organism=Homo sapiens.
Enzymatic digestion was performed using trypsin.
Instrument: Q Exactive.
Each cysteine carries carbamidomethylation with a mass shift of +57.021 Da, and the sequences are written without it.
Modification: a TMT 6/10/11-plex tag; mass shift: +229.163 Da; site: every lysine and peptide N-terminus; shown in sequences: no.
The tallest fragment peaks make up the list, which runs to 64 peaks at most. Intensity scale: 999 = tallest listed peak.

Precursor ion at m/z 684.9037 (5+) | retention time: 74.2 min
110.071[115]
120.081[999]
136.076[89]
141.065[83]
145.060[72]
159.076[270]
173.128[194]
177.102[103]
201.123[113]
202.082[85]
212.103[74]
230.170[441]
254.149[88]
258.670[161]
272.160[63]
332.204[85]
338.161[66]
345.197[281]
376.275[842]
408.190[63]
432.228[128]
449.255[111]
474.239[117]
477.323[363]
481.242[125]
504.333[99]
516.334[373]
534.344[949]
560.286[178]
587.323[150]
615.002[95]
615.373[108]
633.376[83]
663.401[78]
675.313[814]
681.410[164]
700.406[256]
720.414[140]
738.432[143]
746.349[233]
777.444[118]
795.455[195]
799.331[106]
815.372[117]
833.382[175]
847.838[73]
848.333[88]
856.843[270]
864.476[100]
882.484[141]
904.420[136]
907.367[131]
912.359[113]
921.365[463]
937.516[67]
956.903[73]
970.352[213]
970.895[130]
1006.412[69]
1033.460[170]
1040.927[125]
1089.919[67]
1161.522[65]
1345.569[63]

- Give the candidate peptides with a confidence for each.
  DSQDASAEQS[Phospho]DHDDEVASLASASGGFGTK (strong)

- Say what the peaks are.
  110.071 is imm. H; 120.081 is imm. F; 141.065 is AS-H2O internal; 145.060 is SG internal; 159.076 is AS internal; 173.128 is SL-CO internal; 201.123 is SL internal; 202.082 is SGG internal; 230.170 is intact tag; 254.149 is ASL-H2O internal; 258.670 is y3-H2O++; 272.160 is ASL internal; 332.204 is y4-H2O++; 345.197 is b1+; 376.275 is y1+; 432.228 is b2+; 477.323 is y2+; 516.334 is y3-H2O+; 534.344 is y3+; 560.286 is b3+; 663.401 is y4-H2O+; 675.313 is b4+; 681.410 is y4+; 738.432 is y5+; 746.349 is b5+; 777.444 is y6-H2O+; 795.455 is y6+; 799.331 is b13-H3PO4++; 815.372 is b6-H2O+; 833.382 is b6+; 856.843 is b14-H3PO4++; 864.476 is y7-H2O+; 882.484 is y7+; 904.420 is b7+; 921.365 is b15-H3PO4++; 970.352 is b15++; 970.895 is b16-H3PO4++; 1006.412 is b17-H3PO4++; 1033.460 is b8+; 1089.919 is b18-H2O++; 1161.522 is b9+; 1345.569 is b11-H3PO4+

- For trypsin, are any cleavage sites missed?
  Count: 0.

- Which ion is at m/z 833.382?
  mz=833.382; ion=b6+; description=the first 6 residues (DSQDAS), charge 1+

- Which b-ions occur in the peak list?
  b1, b2, b3, b4, b5, b6, b7, b8, b9 and b15.

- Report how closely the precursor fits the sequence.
  We calculate m/z 684.9082, so the error is -6.5 ppm.